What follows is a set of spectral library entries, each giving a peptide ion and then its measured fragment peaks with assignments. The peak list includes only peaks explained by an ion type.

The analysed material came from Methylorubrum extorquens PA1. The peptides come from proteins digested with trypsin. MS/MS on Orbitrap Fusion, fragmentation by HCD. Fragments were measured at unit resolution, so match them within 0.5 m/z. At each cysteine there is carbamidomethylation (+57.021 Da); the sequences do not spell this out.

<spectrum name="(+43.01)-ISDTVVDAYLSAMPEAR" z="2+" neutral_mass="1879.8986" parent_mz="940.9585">
<m_z>129.28 157.17 246.20 442.22 460.15 472.19 473.30 559.36 603.38 761.40 844.42 874.59 1037.61 1103.59</m_z>
<h>0.286 0.261 0.403 0.829 0.265 1.000 0.317 0.680 0.693 0.437 0.333 0.639 0.535 0.284</h>
<ion>"a1" "b1" "y2" "b4-H2O" "b4" "y4" "y4 isotope" "b5" "y5" "y7" "b8" "y8" "y9" "b10-NH3"</ion>
</spectrum>
Estimated confidence: fairly confident

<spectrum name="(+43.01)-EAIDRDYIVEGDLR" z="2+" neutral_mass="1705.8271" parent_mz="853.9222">
<m_z>175.19 271.29 288.12 460.25 618.34 688.42 743.38 768.09 964.60 965.63 1019.53 1118.62 1119.66 1247.61 1248.70 1333.72 1334.75 1402.71 1403.77 1419.68 1420.63</m_z>
<h>0.070 0.033 1.000 0.093 0.176 0.036 0.056 0.214 0.086 0.026 0.024 0.033 0.026 0.058 0.044 0.039 0.022 0.231 0.088 0.277 0.075</h>
<ion>"y1" "y2-NH3" "y2" "y4" "y10^2" "y6" "b6" "y13^2" "y8" "y8 isotope" "b8" "b9" "b9 isotope" "b10" "b10 isotope" "y11-NH3" "y11-NH3 isotope" "b12-NH3" "b12-NH3 isotope" "b12" "b12 isotope"</ion>
</spectrum>
Estimated confidence: fairly confident

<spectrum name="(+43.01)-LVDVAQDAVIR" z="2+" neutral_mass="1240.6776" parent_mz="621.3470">
<m_z>129.21 157.05 175.12 228.03 256.09 288.20 371.19 387.25 442.34 458.25 459.28 470.28 471.13 541.33 555.27 573.37 612.29 701.55 702.57 772.55 773.50 871.63 872.45 986.62 987.58 1085.53 1086.71</m_z>
<h>0.414 0.750 0.162 0.063 0.167 0.164 0.552 0.098 0.087 0.235 0.048 0.257 0.051 0.052 0.062 0.224 0.192 0.283 0.143 1.000 0.158 0.180 0.102 0.423 0.144 0.083 0.064</h>
<ion>"a1" "b1" "y1" "a2" "b2" "y2" "b3" "y3" "a4" "y4" "y4 isotope" "b4" "b4 isotope" "b5" "y5-H2O" "y5" "p-H2O^2" "y6" "y6 isotope" "y7" "y7 isotope" "y8" "y8 isotope" "y9" "y9 isotope" "y10" "y10 isotope"</ion>
</spectrum>
Estimated confidence: fairly confident

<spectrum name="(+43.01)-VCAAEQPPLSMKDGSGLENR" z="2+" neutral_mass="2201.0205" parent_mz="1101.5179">
<m_z>289.14 303.08 374.13 445.23 531.26 588.25 732.38 750.99 782.20 815.07 847.42 915.07 950.51 975.56 1014.56 1030.51 1093.31 1106.66 1403.79 1483.86 1500.77 1501.72 1611.75 1828.83</m_z>
<h>0.148 0.336 0.725 0.341 0.085 0.170 0.377 0.889 0.064 0.119 0.167 0.137 0.103 0.118 0.248 0.283 0.503 0.084 0.138 0.062 1.000 0.188 0.060 0.058</h>
<ion>"y2" "b2" "b3" "b4" "y4" "y5" "y7" "y14^2" "b7-NH3" "y15^2" "y8" "y17^2" "y18^2" "y9" "b19^2" "y19^2" "p-NH3^2" "y10" "y13" "y14-NH3" "y14" "y14 isotope" "y15-NH3" "y17"</ion>
</spectrum>
Estimated confidence: fairly confident